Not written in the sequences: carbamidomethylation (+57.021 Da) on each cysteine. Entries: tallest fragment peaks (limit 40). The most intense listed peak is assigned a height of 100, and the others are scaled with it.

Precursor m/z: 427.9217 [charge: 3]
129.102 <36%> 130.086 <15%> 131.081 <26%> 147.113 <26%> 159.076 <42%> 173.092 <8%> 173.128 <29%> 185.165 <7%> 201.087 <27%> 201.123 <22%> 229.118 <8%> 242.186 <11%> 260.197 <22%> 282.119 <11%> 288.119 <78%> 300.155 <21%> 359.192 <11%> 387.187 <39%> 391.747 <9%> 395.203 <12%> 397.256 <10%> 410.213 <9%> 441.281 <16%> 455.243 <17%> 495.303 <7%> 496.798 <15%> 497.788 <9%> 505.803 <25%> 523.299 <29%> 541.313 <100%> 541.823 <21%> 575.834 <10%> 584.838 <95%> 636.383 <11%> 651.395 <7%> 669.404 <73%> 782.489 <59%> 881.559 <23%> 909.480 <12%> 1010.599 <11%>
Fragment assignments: 129.102 (y1-H2O), 130.086 (y1-NH3), 131.081 (internal-SA-CO), 147.113 (y1), 159.076 (internal-SA), 173.092 (internal-AE-CO), 173.128 (a2), 201.087 (internal-AE), 201.123 (b2), 229.118 (internal-EV), 242.186 (y2-H2O), 260.197 (y2), 282.119 (internal-GSH), 288.119 (internal-SAE), 300.155 (internal-AEV), 387.187 (internal-SAEV), 391.747 (y7²⁺), 395.203 (internal-GSHL), 397.256 (y3), 410.213 (internal-KGSH), 441.281 (y8²⁺), 496.798 (y9-H2O²⁺), 505.803 (y9²⁺), 523.299 (y5-H2O), 541.313 (y5), 575.834 (y11-H2O²⁺), 584.838 (y11²⁺), 651.395 (y6-H2O), 669.404 (y6), 782.489 (y7), 881.559 (y8), 1010.599 (y9)
Suggested sequence: LSAEVIKGSHLK
Chance of being right: 99%
Formula: C57H100N16O17
Calculated monoisotopic mass: 1280.7452 Da
Matched intensity: 91%
Bond coverage: 10 of 11
Neutral mass: 1280.743 Da
Order not shown by the fragments: G8-S9

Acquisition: Experimental condition: run type: standard. Which fragmentation method? HCD. The peptides are synthetic standards.